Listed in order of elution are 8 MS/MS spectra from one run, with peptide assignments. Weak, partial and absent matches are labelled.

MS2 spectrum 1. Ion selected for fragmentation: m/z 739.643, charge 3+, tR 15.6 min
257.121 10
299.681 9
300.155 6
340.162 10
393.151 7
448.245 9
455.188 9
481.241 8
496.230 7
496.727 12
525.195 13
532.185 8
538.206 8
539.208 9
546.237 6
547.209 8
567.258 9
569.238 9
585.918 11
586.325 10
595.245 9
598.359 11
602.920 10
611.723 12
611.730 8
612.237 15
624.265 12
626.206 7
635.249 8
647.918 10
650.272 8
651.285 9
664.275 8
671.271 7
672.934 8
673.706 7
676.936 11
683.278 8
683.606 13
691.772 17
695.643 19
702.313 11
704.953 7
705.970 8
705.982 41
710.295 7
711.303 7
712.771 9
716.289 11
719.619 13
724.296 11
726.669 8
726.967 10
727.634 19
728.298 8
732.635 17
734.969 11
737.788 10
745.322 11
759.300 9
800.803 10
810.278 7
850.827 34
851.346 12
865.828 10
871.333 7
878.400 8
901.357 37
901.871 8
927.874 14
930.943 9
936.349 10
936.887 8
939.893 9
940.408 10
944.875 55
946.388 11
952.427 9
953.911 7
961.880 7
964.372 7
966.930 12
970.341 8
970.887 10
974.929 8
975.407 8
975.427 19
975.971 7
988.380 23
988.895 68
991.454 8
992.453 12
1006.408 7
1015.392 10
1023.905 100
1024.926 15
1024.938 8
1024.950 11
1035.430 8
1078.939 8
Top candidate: AVASSTTSNEDESPGQTY(ph)HR, probability 50%; or AVASSTTSNEDES(ph)PGQTYHR, probability 30%; or AVASSTTSNEDESPGQT(ph)YHR, probability 10%
The peaks do not settle the modification site.
Marked peaks (first sequence): y10²⁺ = 635.249, y14²⁺ = 850.827, y15²⁺ = 901.357, y16²⁺ = 944.875, y17²⁺ = 988.380, y18²⁺ = 1023.905, y16-NH3²⁺ = 936.349, y18-NH3²⁺ = 1015.392

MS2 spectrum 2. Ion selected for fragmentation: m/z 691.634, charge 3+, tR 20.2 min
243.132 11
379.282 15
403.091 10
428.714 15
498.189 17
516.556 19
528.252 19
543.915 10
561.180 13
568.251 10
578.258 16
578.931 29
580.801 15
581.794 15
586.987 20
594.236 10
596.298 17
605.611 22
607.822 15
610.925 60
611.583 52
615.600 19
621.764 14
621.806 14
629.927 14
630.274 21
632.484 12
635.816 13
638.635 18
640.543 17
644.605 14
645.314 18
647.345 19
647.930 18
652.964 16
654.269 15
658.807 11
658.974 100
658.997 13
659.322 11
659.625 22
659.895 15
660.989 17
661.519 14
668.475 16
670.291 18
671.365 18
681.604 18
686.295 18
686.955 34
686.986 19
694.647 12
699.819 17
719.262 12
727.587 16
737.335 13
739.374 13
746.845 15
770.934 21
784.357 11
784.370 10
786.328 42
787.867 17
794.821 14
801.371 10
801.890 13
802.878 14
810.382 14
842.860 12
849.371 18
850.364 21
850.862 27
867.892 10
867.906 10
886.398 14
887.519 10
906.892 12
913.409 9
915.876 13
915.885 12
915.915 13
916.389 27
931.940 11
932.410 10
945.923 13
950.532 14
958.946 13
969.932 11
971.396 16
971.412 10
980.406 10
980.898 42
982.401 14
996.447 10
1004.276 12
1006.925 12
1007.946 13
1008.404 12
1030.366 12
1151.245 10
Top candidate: LEMQS(ph)DEEC(cam)DRKPLSR, probability 85%
Elemental formula: C79H134N25O34PS2; Monoisotopic mass: 2071.8704 Da; Order taken from the database: S5-D6, E8-R16
Marked peaks: y9²⁺ = 580.801, y10²⁺ = 645.314, y12²⁺ = 786.328, y13²⁺ = 850.364, y14²⁺ = 915.876, y14³⁺ = 610.925, y15²⁺ = 980.406, b2 = 243.132, y12-H3PO4²⁺ = 737.335, y13-H3PO4²⁺ = 801.371, y15-H2O²⁺ = 971.396, parent-H3PO4³⁺ = 658.974, y13²⁺ iso1 = 850.862

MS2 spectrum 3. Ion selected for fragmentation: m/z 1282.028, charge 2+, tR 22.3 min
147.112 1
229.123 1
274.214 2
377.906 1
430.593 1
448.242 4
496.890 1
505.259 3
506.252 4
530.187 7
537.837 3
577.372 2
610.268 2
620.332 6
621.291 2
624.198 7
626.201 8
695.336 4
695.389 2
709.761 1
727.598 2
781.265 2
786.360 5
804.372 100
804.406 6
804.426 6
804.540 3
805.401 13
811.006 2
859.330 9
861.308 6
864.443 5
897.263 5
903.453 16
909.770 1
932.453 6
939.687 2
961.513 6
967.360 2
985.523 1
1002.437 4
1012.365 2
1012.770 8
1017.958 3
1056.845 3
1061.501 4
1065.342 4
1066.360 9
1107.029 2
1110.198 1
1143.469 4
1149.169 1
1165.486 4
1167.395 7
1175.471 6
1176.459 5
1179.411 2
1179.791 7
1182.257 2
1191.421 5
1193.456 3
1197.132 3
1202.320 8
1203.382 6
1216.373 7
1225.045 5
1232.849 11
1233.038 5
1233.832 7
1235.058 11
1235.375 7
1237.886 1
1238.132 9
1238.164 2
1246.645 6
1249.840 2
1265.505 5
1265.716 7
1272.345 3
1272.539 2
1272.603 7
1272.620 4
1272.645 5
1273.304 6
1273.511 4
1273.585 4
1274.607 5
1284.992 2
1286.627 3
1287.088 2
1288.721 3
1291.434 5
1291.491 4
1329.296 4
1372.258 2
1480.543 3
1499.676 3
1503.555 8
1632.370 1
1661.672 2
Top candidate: (pyro)-QENSSNSS(ph)PAPEPNSAVPSDGTEAK, probability 70%; or (pyro)-QENSSNS(ph)SPAPEPNSAVPSDGTEAK, probability 15%
The peaks do not settle the modification site.
Marked peaks (first sequence): y1 = 147.112, y4 = 448.242, y5 = 505.259, y8 = 804.372, y9 = 903.453, y11 = 1061.501, y13 = 1272.603, b8 = 897.263, b10 = 1065.342, b12 = 1291.434, y8-H2O = 786.360, b6-NH3 = 626.201, b10-H3PO4 = 967.360, b12-H3PO4 = 1193.456, b17-H3PO4 = 1661.672, parent-H3PO4²⁺ = 1233.038, parent-NH3²⁺ = 1273.511

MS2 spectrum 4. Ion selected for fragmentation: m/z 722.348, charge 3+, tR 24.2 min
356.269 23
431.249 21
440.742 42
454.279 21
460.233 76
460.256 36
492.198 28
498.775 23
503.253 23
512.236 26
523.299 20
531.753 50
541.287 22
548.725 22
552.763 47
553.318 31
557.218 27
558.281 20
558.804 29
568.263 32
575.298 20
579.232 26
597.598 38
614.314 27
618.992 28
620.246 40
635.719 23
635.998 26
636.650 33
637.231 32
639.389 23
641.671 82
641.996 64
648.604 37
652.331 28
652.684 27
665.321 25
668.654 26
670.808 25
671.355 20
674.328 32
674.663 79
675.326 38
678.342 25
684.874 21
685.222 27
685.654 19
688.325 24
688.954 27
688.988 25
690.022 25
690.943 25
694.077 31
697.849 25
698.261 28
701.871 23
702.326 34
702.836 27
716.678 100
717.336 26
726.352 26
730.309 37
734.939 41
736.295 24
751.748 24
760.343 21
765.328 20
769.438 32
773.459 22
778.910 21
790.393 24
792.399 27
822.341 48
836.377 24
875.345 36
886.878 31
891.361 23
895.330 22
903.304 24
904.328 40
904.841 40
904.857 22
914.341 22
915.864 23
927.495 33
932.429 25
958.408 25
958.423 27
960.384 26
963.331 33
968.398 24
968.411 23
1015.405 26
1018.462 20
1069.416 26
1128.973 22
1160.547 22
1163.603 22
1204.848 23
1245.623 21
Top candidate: GSS(ph)PSIRPIQGSQGSSSPVEK, probability 70%; or GS(ph)SPSIRPIQGSQGSSSPVEK, probability 15%
The peaks do not settle the modification site.
Marked peaks (first sequence): y8 = 790.393, y10²⁺ = 503.253, y11²⁺ = 531.753, y13²⁺ = 652.331, y15²⁺ = 778.910, y18²⁺ = 927.495, y19³⁺ = 674.328, b7 = 765.328, b11 = 1160.547, b13²⁺ = 688.325, b15²⁺ = 760.343, b9-NH3 = 958.423, b12-H3PO4²⁺ = 575.298, parent-NH3³⁺ = 716.678

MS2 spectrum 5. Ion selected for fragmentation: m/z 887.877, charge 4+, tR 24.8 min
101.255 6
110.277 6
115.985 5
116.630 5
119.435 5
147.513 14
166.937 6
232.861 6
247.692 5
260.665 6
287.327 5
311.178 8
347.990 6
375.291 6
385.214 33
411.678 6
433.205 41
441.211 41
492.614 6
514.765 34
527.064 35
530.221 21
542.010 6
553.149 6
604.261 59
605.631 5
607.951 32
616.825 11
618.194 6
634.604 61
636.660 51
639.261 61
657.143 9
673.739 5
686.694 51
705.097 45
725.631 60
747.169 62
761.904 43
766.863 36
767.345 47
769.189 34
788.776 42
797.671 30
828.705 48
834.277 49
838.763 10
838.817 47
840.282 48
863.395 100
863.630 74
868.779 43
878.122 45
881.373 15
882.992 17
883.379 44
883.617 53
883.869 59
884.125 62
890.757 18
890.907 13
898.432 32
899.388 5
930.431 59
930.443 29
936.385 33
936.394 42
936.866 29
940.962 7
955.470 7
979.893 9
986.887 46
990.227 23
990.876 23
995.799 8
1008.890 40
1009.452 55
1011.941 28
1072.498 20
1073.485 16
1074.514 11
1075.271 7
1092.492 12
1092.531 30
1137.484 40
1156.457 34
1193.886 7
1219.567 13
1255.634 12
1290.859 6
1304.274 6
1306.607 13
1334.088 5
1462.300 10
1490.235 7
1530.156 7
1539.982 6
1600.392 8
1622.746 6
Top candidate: RTNS(ph)DSALHQSTMT(ph)PTQPESFSSGSQDVHQK, probability 15%; or RTNSDS(ph)ALHQSTMT(ph)PTQPESFSSGSQDVHQK, probability 15%; or RT(ph)NSDSALHQSTMT(ph)PTQPESFSSGSQDVHQK, probability 5%
The peaks do not settle the modification site.
Marked peaks (first sequence): y8 = 898.432, y10 = 1072.498, y11 = 1219.567, y12 = 1306.607, y14²⁺ = 766.863, b11²⁺ = 639.261, b17²⁺ = 1008.890, y8-NH3²⁺ = 441.211, y18-NH3²⁺ = 1011.941, b10-H3PO4 = 1092.531, b20-H2O²⁺ = 1156.457, parent-H3PO4⁴⁺ = 863.395, parent-H2O⁴⁺ = 883.379, parent-NH3⁴⁺ = 883.617, parent-NH3⁴⁺ iso1 = 883.869, parent-NH3⁴⁺ iso2 = 884.125

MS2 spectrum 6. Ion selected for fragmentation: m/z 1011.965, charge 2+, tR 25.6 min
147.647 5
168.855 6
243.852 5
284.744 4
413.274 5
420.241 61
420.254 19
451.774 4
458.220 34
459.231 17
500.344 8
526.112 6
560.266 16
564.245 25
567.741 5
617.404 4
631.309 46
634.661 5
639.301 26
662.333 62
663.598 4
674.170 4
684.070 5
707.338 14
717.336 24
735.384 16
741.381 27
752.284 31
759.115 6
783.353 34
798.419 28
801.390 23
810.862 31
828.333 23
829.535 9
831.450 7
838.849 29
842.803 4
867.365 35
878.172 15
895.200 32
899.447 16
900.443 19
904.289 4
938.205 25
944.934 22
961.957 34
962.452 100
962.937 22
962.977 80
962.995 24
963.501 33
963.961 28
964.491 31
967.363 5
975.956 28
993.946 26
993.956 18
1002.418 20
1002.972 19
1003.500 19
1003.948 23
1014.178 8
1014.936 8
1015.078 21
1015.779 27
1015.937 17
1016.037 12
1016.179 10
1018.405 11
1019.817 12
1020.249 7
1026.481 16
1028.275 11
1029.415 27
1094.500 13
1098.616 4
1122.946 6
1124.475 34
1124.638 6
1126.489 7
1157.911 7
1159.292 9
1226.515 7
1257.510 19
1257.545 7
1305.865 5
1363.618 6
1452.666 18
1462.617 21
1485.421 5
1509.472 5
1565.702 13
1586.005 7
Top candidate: TPASTPVSGTPQAS(ph)PM(ox)IER, probability 90%
Elemental formula: C81H136N23O33PS; Monoisotopic mass: 2021.9129 Da; Order taken from the database: T1-T5, P6-S8, G9-T10, P11-A13, S14-R19
Marked peaks: y6 = 828.333, y9 = 1124.475, y14 = 1565.702, y14²⁺ = 783.353, b5 = 458.220, b8 = 741.381, b10 = 899.447, y7-H3PO4 = 801.390, parent-H3PO4²⁺ = 962.977, parent-H2O²⁺ = 1002.972

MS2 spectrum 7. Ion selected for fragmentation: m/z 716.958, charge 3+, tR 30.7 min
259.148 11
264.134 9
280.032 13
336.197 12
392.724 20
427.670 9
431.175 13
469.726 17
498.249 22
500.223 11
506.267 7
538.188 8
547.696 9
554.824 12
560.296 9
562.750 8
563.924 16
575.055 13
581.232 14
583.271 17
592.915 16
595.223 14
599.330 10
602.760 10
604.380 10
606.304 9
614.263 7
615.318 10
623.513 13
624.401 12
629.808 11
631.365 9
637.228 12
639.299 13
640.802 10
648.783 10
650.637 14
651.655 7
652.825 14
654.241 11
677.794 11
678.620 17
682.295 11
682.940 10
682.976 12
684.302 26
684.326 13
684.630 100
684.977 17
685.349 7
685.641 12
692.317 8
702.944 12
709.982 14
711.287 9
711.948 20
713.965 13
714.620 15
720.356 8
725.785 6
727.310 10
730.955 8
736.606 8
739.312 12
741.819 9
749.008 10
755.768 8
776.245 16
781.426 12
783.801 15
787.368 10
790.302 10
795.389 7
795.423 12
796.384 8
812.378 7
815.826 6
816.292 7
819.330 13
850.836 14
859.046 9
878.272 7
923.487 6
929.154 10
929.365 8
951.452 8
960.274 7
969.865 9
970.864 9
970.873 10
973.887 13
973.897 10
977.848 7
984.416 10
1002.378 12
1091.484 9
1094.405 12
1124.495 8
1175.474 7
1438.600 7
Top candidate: TTKT(ph)PEDGDYS(ph)YEIIEK, probability 35%; or TTKT(ph)PEDGDY(ph)SYEIIEK, probability 20%; or TTKT(ph)PEDGDYSY(ph)EIIEK, probability 20%
The peaks do not settle the modification site.
Marked peaks (first sequence): y5 = 631.365, y8 = 1124.495, y8²⁺ = 562.750, y10²⁺ = 648.783, y13²⁺ = 819.330, y15²⁺ = 973.887, b8-H3PO4 = 812.378, parent-H3PO4³⁺ = 684.302, parent-NH3³⁺ = 711.287

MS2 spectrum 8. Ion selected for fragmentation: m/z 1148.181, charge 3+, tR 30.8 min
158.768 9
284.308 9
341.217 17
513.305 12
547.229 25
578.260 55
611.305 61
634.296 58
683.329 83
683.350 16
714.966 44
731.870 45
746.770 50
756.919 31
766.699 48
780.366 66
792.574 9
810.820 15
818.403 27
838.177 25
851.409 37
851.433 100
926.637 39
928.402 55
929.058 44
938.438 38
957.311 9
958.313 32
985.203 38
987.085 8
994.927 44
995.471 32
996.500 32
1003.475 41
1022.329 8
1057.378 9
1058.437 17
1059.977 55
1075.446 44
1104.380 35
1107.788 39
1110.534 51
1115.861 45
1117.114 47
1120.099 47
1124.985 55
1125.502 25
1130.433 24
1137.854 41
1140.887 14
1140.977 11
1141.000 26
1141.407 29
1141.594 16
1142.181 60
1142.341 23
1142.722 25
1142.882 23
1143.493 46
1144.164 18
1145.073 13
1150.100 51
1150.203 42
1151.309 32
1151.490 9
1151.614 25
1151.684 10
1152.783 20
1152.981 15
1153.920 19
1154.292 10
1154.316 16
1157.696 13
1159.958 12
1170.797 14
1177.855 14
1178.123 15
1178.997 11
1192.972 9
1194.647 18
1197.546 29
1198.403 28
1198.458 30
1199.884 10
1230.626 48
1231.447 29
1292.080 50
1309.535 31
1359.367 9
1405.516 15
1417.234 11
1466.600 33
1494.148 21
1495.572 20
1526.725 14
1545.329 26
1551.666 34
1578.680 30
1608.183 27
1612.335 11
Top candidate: QVLTAPGSAGQPRS(ph)EDEDSLEEAGSPAPGPC(cam)PR, probability 40%; or QVLTAPGSAGQPRSEDEDS(ph)LEEAGSPAPGPC(cam)PR, probability 20%; or QVLTAPGS(ph)AGQPRSEDEDSLEEAGSPAPGPC(cam)PR, probability 15%; or QVLTAPGSAGQPRSEDEDSLEEAGS(ph)PAPGPC(cam)PR, probability 5%
The peaks do not settle the modification site.
Marked peaks (first sequence): y6 = 683.329, y8 = 851.409, y9 = 938.438, y10 = 995.471, y24²⁺ = 1309.535, y30²⁺ = 1551.666, y31²⁺ = 1608.183, b3 = 341.217, b5 = 513.305, b15²⁺ = 780.366, b20²⁺ = 1059.977, y21-NH3²⁺ = 1159.958, b19-NH3²⁺ = 994.927, parent-H2O³⁺ = 1142.181

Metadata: Taxonomy: Homo sapiens. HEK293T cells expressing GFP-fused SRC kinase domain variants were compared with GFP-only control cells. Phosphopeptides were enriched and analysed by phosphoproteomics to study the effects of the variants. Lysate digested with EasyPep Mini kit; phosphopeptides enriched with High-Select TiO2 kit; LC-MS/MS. The sample: strain: HEK293T; material: cell lysate; extract: TiO2 phosphopeptide enrichment; genotype: GFP only (control). Proteolytic enzyme: trypsin.